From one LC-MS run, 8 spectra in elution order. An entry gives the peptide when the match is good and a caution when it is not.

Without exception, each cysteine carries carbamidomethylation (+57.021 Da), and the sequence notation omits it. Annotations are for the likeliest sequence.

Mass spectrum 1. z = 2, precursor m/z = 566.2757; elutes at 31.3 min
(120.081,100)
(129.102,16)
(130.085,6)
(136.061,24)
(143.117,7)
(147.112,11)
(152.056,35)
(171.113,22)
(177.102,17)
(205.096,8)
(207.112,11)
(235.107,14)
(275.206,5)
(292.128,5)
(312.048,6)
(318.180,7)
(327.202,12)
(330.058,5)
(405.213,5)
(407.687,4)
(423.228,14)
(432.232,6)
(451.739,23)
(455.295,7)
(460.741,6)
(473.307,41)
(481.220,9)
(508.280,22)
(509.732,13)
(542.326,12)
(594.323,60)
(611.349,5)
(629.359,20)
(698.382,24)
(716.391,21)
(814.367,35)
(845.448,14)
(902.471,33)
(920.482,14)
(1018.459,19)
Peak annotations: {"y1": 147.112, "y2": 275.206, "y4": 473.307, "y7": 814.367, "y7(2+)": 407.687, "y8(2+)": 481.220, "y9": 1018.459, "y9(2+)": 509.732, "b2": 171.113, "b3": 318.180, "b4": 405.213, "y1-18": 129.102, "y1-17": 130.085, "y4-18": 455.295, "y5-98": 542.326, "y6-98": 629.359, "y7-98": 716.391, "y8-98(2+)": 432.232, "y9-98": 920.482, "y9-98(2+)": 460.741, "a2": 143.117, "internal-GF-28": 177.102, "internal-GF": 205.096, "internal-FS-28": 207.112, "internal-FS": 235.107, "internal-GFS": 292.128, "internal-PTK": 327.202, "immonium F": 120.081}
Candidate sequences:
1) LGFSSS[+79.9663]PTKK, 0.98

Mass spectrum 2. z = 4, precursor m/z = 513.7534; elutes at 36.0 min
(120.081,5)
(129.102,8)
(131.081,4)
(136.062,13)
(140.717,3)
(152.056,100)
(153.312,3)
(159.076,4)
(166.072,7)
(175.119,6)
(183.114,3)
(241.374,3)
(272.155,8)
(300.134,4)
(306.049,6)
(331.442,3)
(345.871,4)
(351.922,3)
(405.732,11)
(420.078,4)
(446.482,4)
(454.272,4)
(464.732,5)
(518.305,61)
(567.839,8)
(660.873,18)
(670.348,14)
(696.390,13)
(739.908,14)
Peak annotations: {"y1": 175.119, "y7(2+)": 405.732, "y9(2+)": 518.305, "y9(3+)": 345.871, "y10(2+)": 567.839, "y12(2+)": 660.873, "y13(2+)": 696.390, "y14(2+)": 739.908, "internal-SA-28": 131.081, "internal-SA": 159.076, "immonium F": 120.081}
Candidate sequences:
1) ATS[+79.9663]FSSAGEVPKPRPPSTR, 0.40
2) AT[+79.9663]SFSSAGEVPKPRPPSTR, 0.30
3) ATSFS[+79.9663]SAGEVPKPRPPSTR, 0.15

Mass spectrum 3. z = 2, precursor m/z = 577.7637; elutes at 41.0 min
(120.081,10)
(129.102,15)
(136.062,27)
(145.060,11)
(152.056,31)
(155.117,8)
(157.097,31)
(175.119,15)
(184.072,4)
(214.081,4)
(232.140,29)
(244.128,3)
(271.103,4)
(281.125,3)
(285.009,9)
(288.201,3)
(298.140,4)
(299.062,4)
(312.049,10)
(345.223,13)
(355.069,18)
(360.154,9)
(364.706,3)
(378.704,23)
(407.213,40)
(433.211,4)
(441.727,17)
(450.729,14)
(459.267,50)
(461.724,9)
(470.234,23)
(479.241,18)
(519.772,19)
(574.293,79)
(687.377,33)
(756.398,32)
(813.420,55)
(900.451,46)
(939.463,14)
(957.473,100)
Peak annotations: {"y1": 175.119, "y2": 232.140, "y3": 345.223, "y4": 459.267, "y5": 574.293, "y6": 687.377, "b2": 157.097, "b3": 244.128, "y7-98": 756.398, "y7-98(2+)": 378.704, "y8-98": 813.420, "y8-98(2+)": 407.213, "y9-98": 900.451, "y9-98(2+)": 450.729, "y10-98": 957.473, "y10-98(2+)": 479.241, "a2": 129.102, "internal-GS": 145.060}
Candidate sequences:
1) VGSGS[+79.9663]LDNLGR, 0.99

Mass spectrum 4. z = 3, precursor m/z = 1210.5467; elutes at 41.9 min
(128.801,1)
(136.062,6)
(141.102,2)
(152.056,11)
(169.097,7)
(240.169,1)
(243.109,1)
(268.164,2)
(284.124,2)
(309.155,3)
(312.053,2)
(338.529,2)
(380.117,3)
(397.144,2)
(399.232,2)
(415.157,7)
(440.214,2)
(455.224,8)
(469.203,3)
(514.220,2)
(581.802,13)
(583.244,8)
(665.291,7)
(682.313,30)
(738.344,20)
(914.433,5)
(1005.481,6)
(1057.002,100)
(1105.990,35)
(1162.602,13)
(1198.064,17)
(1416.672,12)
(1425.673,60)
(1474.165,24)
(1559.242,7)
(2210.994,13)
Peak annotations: {"y10": 1162.602, "y10(2+)": 581.802, "y11(2+)": 665.291, "y19": 2210.994, "y19(2+)": 1105.990, "b3": 243.109, "b5": 415.157, "b7": 583.244, "b8": 682.313, "y16-98(2+)": 914.433, "y19-98(2+)": 1057.002, "y26-98(2+)": 1425.673, "y29-98(2+)": 1559.242, "b5-18": 397.144, "internal-PA-28": 141.102, "internal-PA": 169.097, "internal-PAV": 268.164, "internal-DPA": 284.124, "internal-PTQQ": 455.224}
Candidate sequences:
1) GGQGDPAVPTQQPADPSTPEQQNS[+79.9663]PSGSEQFVRR, 0.55

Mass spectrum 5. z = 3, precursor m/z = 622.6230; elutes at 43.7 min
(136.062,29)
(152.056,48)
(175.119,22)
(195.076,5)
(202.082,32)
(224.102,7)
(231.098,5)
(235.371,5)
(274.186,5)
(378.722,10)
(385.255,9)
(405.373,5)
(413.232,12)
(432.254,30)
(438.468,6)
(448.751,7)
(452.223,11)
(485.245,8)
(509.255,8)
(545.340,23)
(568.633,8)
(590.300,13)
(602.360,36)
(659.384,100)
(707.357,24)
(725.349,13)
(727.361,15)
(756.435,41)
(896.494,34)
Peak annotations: {"y1": 175.119, "y2": 274.186, "y4": 432.254, "y5": 545.340, "y6": 602.360, "y7": 659.384, "y8": 756.435, "y8(2+)": 378.722, "b2": 202.082, "b4": 452.223, "b7": 725.349, "y9-98(2+)": 413.232, "y10-98": 896.494, "y10-98(2+)": 448.751, "y15-98(2+)": 727.361, "b7-18": 707.357}
Candidate sequences:
1) SNIHSSVM[+15.9949]AS[+79.9663]PGGLSAVR, 0.99

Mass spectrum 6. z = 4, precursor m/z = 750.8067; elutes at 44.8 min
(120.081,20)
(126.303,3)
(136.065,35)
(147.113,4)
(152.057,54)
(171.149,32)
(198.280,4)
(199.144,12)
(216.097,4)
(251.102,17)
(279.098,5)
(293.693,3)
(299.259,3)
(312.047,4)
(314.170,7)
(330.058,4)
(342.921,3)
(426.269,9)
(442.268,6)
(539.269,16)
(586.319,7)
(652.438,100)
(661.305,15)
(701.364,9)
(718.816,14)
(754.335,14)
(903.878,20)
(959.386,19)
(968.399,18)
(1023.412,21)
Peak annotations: {"y1": 147.113, "y4": 442.268, "y6": 586.319, "y10(2+)": 539.269, "y12(2+)": 661.305, "y13(2+)": 718.816, "y14(2+)": 754.335, "b2": 199.144, "b3": 314.170, "y17-98(2+)": 903.878, "y18-98(2+)": 968.399, "a2": 171.149, "immonium F": 120.081}
Candidate sequences:
1) VVDYSQFQES[+79.9663]DDADEDYGRDSGPPTK, 0.80
2) VVDYS[+79.9663]QFQESDDADEDYGRDSGPPTK, 0.05

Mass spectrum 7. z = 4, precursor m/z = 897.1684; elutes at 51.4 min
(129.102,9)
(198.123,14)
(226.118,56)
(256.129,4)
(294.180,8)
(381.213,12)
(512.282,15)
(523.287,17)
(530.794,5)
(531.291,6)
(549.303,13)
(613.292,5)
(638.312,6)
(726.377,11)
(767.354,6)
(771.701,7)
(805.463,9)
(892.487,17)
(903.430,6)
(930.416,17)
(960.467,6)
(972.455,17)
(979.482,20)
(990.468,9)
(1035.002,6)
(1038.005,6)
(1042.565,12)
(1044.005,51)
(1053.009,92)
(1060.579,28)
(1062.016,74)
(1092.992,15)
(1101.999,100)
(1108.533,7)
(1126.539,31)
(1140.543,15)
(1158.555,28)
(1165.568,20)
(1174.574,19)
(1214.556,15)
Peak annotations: {"y2": 294.180, "y3": 381.213, "y5": 523.287, "y6": 638.312, "y7": 767.354, "y8": 930.416, "y10": 1126.539, "y19(2+)": 1101.999, "y21(2+)": 1214.556, "b8": 903.430, "b9": 990.468, "b11": 1158.555, "y1-18": 129.102, "y10-18": 1108.533, "y19-98(2+)": 1053.009, "y19-18(2+)": 1092.992, "y21-98(2+)": 1165.568, "b5-98": 512.282, "b8-98": 805.463, "b9-98": 892.487, "b9-18": 972.455, "b11-98": 1060.579, "b11-18": 1140.543, "b11-98(2+)": 530.794, "internal-PQ-28": 198.123, "internal-PQ": 226.118, "internal-SPA": 256.129, "internal-PPVSPA": 549.303, "internal-PTEER": 613.292, "internal-PTEERL": 726.377, "b11-98(2+)+i": 531.291}
Candidate sequences:
1) AKTQT[+79.9663]PPVSPAPQPTEERLPSS[+79.9663]PVYEDAASFK, 0.65
2) AKTQT[+79.9663]PPVSPAPQPTEERLPS[+79.9663]SPVYEDAASFK, 0.10
3) AKT[+79.9663]QTPPVSPAPQPTEERLPSS[+79.9663]PVYEDAASFK, 0.10

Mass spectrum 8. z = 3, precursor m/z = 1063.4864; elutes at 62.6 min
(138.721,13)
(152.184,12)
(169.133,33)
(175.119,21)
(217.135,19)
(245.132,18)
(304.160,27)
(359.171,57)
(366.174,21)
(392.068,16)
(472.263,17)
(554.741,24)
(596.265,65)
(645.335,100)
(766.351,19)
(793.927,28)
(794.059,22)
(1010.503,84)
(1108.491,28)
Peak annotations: {"y1": 175.119, "y2": 304.160, "y5": 645.335, "y9": 1108.491, "y9(2+)": 554.741, "b2": 245.132, "b3": 359.171, "y9-98": 1010.503, "y10-18(2+)": 596.265, "y14-98(2+)": 766.351, "a2": 217.135}
Candidate sequences:
1) IMNMIEEIKTPASTPVS[+79.9663]GTPQAS[+79.9663]PMIER, 0.35
2) IMNMIEEIKTPASTPVSGT[+79.9663]PQAS[+79.9663]PMIER, 0.20
3) IMNMIEEIKT[+79.9663]PASTPVSGTPQAS[+79.9663]PMIER, 0.15
4) IMNMIEEIKTPAST[+79.9663]PVSGTPQAS[+79.9663]PMIER, 0.15

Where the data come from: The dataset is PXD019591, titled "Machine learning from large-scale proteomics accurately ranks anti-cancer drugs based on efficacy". This sample is of Homo sapiens origin. Protease for the digest: trypsin. The experiment used Q Exactive Plus as its mass spectrometer.